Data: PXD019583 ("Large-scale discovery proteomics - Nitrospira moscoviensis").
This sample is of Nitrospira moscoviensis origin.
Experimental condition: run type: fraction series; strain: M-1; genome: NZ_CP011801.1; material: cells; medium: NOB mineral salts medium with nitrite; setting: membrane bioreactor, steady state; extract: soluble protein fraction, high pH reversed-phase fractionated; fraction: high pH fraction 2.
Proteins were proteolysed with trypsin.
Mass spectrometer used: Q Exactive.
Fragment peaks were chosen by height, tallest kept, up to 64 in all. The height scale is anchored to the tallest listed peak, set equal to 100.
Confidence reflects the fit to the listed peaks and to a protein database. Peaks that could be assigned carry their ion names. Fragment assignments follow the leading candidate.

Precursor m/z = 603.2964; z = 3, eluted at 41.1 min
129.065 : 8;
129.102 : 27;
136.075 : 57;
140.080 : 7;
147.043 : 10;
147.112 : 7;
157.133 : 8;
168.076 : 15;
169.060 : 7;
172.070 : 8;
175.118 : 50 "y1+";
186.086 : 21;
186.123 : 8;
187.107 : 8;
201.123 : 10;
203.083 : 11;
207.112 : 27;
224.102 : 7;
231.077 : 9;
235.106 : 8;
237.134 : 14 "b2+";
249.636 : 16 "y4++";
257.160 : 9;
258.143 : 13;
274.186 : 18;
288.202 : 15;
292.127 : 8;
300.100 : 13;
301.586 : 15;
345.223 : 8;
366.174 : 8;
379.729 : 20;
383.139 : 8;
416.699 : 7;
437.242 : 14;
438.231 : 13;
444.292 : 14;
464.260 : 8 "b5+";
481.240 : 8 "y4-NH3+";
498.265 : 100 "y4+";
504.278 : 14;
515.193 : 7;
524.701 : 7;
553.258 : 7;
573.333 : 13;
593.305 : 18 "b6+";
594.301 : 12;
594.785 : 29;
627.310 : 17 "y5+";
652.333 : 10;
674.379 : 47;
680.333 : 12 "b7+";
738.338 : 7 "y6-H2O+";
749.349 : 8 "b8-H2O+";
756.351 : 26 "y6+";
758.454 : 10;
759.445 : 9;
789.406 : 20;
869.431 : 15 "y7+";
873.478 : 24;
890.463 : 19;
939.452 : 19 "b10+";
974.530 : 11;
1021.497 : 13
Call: HVGLGESSTALEEPPER
Conf.: 0.99
Formula: C76H122N22O29 | Precursor mass error: -4.1 ppm | Matched intensity: 31% | Backbone bonds with an ion: 9 of 16 | Protein: Putative CRISPR-associated protein Cas8a1/Csx13 (NITMOv2_1505, A0A0K2GAE4) | Residues: 163-179 | Organism: Nitrospira moscoviensis | Order not fixed by the main ion series: H1-V2, G3-G5, S8-A10, P14-E16
Likely also present: QGMTDGLTEVR, charge 2, m/z 603.79; its peaks: 186.086 (b2+); 274.186 (y2+); 504.278 (y4+); 674.379 (y6+); 789.406 (y7+); 1021.497 (y9+)